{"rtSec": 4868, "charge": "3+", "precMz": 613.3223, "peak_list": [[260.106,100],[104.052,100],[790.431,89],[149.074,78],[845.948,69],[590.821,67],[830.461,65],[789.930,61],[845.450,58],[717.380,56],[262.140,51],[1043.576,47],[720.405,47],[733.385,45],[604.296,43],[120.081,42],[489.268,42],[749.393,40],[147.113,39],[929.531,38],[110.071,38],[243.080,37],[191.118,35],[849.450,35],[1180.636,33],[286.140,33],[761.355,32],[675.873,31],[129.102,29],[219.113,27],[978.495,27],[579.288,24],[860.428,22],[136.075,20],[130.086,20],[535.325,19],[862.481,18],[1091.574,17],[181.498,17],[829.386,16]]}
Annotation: y(1) at 147.113 | y(2) at 262.140 | y(4) at 489.268 | y(5) at 604.296 | y(6) at 717.380 | y(7) at 830.461 | y(8) at 929.531 | y(9) at 1043.576 | y(10) at 1180.636 | y(10)++ at 590.821 | y(12)++ at 675.873 | y(13)++ at 733.385 | y(14)++ at 789.930 | b(2) at 260.106 | y(1)-H2O at 129.102 | y(1)-NH3 at 130.086 | y(15)-NH3++ at 845.450 | b(2)-NH3 at 243.080 | IDG internal at 286.140 | immonium M at 104.052 | immonium H at 110.071 | y(14)++ M+1 at 790.431 | y(15)-NH3++ M+1 at 845.948
Sequences that fit:
- MQIDGIHNVLIDNIDK	0.99
Modified residues: none
Formula: C79H132N22O26S
Precursor error: +2.5 ppm
Bond coverage: 12 of 15
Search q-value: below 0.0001
Precursor neutral mass: 1836.945 Da
Order taken from the database: M1-Q2, G5-I6, N13-I14
Likely also present: AFVDAAEGVEEGGAFLQK, charge 3, m/z 613.30; its peaks: b(2) at 219.113 | y(4) at 535.325 | y(7) at 720.405 | y(8) at 849.450 | y(9) at 978.495

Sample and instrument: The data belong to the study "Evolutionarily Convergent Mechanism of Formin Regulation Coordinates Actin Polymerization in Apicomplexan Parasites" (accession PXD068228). Origin (species): Toxoplasma gondii ME49. Sample details: strain: ME49; extract: in-gel tryptic digest. The sample was digested using trypsin. For these measurements the instrument was Orbitrap Eclipse.